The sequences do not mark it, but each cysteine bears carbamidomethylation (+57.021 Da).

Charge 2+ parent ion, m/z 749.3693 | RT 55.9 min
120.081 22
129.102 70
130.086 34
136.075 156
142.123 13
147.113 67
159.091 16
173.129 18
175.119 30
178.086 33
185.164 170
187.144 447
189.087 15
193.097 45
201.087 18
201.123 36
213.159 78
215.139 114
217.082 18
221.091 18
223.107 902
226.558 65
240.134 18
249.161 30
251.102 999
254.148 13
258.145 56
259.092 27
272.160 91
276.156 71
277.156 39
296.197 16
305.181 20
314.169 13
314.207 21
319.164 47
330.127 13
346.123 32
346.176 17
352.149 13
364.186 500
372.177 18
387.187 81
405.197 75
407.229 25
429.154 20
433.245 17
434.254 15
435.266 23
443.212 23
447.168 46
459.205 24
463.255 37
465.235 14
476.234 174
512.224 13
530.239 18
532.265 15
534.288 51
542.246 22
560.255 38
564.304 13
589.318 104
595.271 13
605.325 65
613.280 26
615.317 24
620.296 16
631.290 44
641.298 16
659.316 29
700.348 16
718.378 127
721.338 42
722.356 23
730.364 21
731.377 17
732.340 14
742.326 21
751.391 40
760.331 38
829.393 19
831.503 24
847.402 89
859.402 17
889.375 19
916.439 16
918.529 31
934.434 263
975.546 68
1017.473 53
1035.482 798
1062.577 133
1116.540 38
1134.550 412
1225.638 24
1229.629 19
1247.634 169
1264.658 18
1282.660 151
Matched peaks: 147.113 -> y1 +K | 276.156 -> y2 +E | 405.197 -> y3 +E | 476.234 -> y4 +A | 589.318 -> y5 +L | 847.402 -> y7 +EE | 934.434 -> y8 +S | 1035.482 -> y9 +T | 1134.550 -> y10 +V | 1247.634 -> y11 +L | 251.102 -> b2 +SY | 364.186 -> b3 +L | 463.255 -> b4 +V | 564.304 -> b5 +T | 129.102 -> y1-H2O | 130.086 -> y1-NH3 | 258.145 -> y2-H2O | 387.187 -> y3-H2O | 459.205 -> y4-NH3 | 700.348 -> y6-H2O | 829.393 -> y7-H2O | 1017.473 -> y9-H2O | 1116.540 -> y10-H2O | 1229.629 -> y11-H2O | 615.317 -> y11-H2O^2 | 346.176 -> b3-H2O | 223.107 -> a2 | 173.129 -> int. VT-CO | 185.164 -> int. LV-CO | 189.087 -> int. TS | 201.087 -> int. AE | 201.123 -> int. VT | 213.159 -> int. LV | 217.082 -> int. SE | 249.161 -> int. YL-CO | 259.092 -> int. EE | 277.156 -> int. YL | 296.197 -> int. LVT-H2O | 314.169 -> int. ELA | 314.207 -> int. LVT | 330.127 -> int. AEE | 346.123 -> int. SEE | 372.177 -> int. EEL | 443.212 -> int. EELA | 136.075 -> imm. Y
Hits:
1) SYLVTSEELAEEK (99%)
Modified residues: none; Chemical formula: C65H104N14O26; Theoretical neutral mass: 1496.7246 Da; Precursor mass error: -0.4 ppm; Explained intensity: 71%; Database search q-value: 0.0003; Taxon: Fervidobacterium pennivorans; Precursor neutral mass: 1496.724 Da; Order taken from the database: S1-Y2
Likely also present: TIGYSGSILATQSAK [z=2] - 215.139 -> b2 | 272.160 -> b3 | 305.181 -> y3 | 534.288 -> y5 | 605.325 -> y6 | 918.529 -> y9 | 975.546 -> y10 | 1062.577 -> y11 | 1225.638 -> y12 | 1282.660 -> y13

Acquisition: The sample is from Fervidobacterium pennivorans DSM 9078. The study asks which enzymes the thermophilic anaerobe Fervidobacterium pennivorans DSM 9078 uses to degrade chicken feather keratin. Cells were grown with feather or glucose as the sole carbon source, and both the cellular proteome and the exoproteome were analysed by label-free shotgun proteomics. Conditions of this sample: strain: DSM 9078; genome: CP003260. Enzymatic digestion was performed using trypsin. Measured on Orbitrap Exploris 480.